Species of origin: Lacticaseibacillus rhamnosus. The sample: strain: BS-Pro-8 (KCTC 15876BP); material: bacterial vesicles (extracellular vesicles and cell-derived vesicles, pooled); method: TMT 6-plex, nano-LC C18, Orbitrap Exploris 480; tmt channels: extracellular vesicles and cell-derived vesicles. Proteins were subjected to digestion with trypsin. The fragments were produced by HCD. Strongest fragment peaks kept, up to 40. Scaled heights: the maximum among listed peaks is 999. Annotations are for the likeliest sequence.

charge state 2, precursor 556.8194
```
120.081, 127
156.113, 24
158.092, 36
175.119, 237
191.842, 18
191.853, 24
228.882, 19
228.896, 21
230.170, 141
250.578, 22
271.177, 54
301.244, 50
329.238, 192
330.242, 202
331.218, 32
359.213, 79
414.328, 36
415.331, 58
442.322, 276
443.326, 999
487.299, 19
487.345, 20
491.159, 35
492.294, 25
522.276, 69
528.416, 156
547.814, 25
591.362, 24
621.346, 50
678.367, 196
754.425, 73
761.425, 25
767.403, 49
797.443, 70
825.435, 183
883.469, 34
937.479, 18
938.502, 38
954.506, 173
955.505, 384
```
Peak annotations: y1+ +R at 175.119 | y4+ +GFI at 492.294 | y5+ +V at 591.362 | y6+ +Y at 754.425 | b1+ +[TMT6plex]-E at 359.213 | b2+ +Y at 522.276 | b3+ +V at 621.346 | b4+ +G at 678.367 | b5+ +F at 825.435 | y1-NH3+ at 158.092 | y2-NH3+ at 271.177 | a1+ at 331.218 | a5+ at 797.443 | precursor-H2O++ at 547.814 | Imm-F at 120.081 | cleaved tag at 230.170
Plausible peptides:
#1 [TMT6plex]-EYVGFIR	99%
Modified residues: a TMT 6/10/11-plex tag on the N-terminus
Chemical formula: C50[13C]4H82N11[15N]O13
Mass error: +1.2 ppm
Explained intensity: 33%
Protein match: Protein translocase subunit SecY (secY, A0AAP7FXS0)
Organism: Lacticaseibacillus rhamnosus
Residues whose order the peaks leave open: none